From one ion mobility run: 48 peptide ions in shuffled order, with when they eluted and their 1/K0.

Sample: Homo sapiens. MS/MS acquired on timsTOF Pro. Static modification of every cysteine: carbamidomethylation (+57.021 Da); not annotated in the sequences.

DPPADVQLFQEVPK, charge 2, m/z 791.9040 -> 1/K0 1.032, RT 71.2 min
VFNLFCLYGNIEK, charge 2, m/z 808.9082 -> 1/K0 1.052, RT 92.5 min
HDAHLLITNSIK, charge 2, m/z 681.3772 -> 1/K0 1.003, RT 35.5 min
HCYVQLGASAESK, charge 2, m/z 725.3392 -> 1/K0 0.969, RT 29.4 min
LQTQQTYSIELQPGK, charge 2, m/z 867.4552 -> 1/K0 1.080, RT 50.4 min
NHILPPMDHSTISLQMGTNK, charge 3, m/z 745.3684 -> 1/K0 0.902, RT 55.5 min
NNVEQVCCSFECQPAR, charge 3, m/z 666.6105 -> 1/K0 0.887, RT 43.7 min
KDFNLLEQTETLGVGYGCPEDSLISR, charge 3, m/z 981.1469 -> 1/K0 1.034, RT 84.9 min
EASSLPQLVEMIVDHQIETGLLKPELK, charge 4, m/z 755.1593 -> 1/K0 1.003, RT 105.9 min
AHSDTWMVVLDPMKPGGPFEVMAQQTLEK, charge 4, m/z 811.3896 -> 1/K0 0.899, RT 95.4 min
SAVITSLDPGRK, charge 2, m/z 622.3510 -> 1/K0 0.945, RT 34.4 min
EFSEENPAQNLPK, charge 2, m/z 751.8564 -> 1/K0 1.034, RT 46.3 min
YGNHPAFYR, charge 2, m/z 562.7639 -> 1/K0 0.870, RT 24.2 min
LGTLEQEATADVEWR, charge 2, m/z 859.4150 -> 1/K0 1.077, RT 63.8 min
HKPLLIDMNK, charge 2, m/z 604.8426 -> 1/K0 0.922, RT 29.5 min
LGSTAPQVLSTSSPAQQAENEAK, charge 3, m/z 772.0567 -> 1/K0 1.004, RT 49.6 min
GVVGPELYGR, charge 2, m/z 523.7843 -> 1/K0 0.873, RT 42.8 min
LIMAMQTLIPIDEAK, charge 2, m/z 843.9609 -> 1/K0 1.084, RT 87.9 min
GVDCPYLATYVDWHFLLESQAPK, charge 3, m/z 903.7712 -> 1/K0 0.993, RT 96.5 min
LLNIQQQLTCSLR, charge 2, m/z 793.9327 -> 1/K0 1.040, RT 69.3 min
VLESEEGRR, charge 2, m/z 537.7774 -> 1/K0 0.860, RT 10.1 min
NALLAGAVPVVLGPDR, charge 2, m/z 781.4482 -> 1/K0 1.037, RT 78.5 min
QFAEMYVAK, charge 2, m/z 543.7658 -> 1/K0 0.897, RT 42.8 min
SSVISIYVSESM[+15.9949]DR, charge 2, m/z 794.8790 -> 1/K0 1.061, RT 58.3 min
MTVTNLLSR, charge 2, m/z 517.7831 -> 1/K0 0.861, RT 54.6 min
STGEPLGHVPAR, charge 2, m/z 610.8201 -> 1/K0 0.927, RT 26.1 min
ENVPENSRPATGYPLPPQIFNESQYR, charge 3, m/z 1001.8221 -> 1/K0 1.030, RT 68.8 min
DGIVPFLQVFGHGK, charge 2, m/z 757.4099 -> 1/K0 1.058, RT 87.3 min
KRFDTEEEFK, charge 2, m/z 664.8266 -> 1/K0 0.948, RT 23.2 min
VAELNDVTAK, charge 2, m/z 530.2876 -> 1/K0 0.844, RT 32.0 min
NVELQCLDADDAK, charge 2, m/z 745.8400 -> 1/K0 1.002, RT 46.4 min
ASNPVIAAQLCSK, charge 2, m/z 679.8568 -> 1/K0 0.960, RT 43.3 min
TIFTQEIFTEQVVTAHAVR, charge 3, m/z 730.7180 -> 1/K0 1.007, RT 75.1 min
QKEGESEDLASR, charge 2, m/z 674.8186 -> 1/K0 0.937, RT 14.5 min
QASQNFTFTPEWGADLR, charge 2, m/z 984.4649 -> 1/K0 1.144, RT 75.8 min
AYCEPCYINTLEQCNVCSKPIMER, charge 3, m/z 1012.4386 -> 1/K0 1.033, RT 63.4 min
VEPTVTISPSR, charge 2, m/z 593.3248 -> 1/K0 0.886, RT 38.8 min
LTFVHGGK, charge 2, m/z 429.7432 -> 1/K0 0.785, RT 17.8 min
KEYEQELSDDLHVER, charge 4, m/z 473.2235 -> 1/K0 0.800, RT 43.3 min
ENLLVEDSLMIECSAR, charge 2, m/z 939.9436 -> 1/K0 1.142, RT 79.8 min
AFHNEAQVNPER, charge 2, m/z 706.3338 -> 1/K0 0.959, RT 22.0 min
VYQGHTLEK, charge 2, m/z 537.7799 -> 1/K0 0.882, RT 13.3 min
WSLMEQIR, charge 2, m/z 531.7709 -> 1/K0 0.855, RT 62.4 min
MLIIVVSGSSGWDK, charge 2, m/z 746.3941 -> 1/K0 1.033, RT 74.1 min
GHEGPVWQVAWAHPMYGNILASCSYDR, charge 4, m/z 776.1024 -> 1/K0 1.008, RT 79.0 min
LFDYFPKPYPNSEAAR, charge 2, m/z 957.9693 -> 1/K0 1.192, RT 62.5 min
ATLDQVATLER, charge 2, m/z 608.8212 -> 1/K0 0.917, RT 48.4 min
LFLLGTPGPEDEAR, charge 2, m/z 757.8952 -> 1/K0 1.015, RT 69.6 min